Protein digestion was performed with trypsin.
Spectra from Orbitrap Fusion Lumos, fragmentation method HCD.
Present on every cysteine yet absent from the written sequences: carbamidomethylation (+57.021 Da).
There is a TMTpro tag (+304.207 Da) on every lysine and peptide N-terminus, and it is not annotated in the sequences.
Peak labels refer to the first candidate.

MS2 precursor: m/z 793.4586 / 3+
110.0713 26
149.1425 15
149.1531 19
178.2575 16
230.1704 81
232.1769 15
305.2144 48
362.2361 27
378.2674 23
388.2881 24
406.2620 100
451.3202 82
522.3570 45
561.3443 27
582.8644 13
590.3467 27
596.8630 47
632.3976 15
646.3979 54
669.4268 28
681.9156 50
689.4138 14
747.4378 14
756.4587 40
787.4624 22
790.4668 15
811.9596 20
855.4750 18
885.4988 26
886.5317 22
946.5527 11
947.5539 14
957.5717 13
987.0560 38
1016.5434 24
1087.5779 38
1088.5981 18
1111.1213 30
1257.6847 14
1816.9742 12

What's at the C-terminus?
Lysine, i.e. K.

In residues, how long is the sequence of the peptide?
The peptide is 14 residues long.

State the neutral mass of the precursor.
With 1.00728 as the proton mass, (m/z − 1.00728) × 3 = 2377.354 Da.

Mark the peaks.
451.3202: y1 | 522.3570: y2 | 669.4268: y3 | 756.4587: y4 | 885.4988: y5 | 1016.5434: y6 | 1087.5779: y7 | 1257.6847: y9 | 987.0560: y13++ | 406.2620: b1 | 561.3443: b5++ | 596.8630: b6++ | 646.3979: b7++ | 681.9156: b8++ | 747.4378: b9++ | 811.9596: b10++ | 855.4750: b11++ | 378.2674: a1 | 787.4624: int PGKEA | 886.5317: int PGKEAV | 305.2144: whole tag

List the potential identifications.
TPGKEAVAMESFAK (very strong, 99%)

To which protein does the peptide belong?
T-complex protein 1 subunit beta (Cct2, P80314), residues 428 to 441.